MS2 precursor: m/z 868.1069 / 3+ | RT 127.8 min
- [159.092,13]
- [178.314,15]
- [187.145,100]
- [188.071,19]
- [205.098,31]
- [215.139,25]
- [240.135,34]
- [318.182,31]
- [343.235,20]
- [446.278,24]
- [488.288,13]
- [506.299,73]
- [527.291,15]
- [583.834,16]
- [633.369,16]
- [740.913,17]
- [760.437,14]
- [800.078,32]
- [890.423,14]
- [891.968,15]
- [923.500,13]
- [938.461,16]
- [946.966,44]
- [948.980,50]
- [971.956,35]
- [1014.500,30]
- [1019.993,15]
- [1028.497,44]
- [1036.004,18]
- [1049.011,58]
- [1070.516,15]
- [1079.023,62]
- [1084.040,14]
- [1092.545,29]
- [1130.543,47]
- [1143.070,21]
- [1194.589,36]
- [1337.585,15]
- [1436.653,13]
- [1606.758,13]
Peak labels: 159.09 [imm. W], 187.15 [a2], 205.10 [y1], 215.14 [b2], 318.18 [y2], 343.24 [b3], 446.28 [y3], 488.29 [b4-H2O], 506.30 [b4], 633.37 [b11^2+], 740.91 [b13^2+], 948.98 [b16^2+], 1014.50 [b17^2+], 1049.01 [y17^2+], 1070.52 [b18-NH3^2+], 1079.02 [b18^2+], 1130.54 [y18^2+], 1143.07 [b19^2+], 1194.59 [y19^2+], 1337.59 [y10]
Rank 1: TLKYPIEHGIITNWDDMEKIW
P(correct): 99%
Theoretical neutral mass: 2601.2937 Da
Mass error: +2.0 ppm
Bond coverage: 10 of 20
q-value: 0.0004
Observed mass: 2601.299 Da
Order taken from the database: T1-L2, P5-I11, T12-N13, W14-D16

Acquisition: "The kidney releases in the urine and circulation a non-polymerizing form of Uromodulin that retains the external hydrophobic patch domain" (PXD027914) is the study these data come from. organism=Homo sapiens. The sample: method: Orbitrap Fusion Lumos, chymotrypsin digest, EThcD. Digestion of the proteins employed chymotrypsin. How were the ions fragmented? By HCD.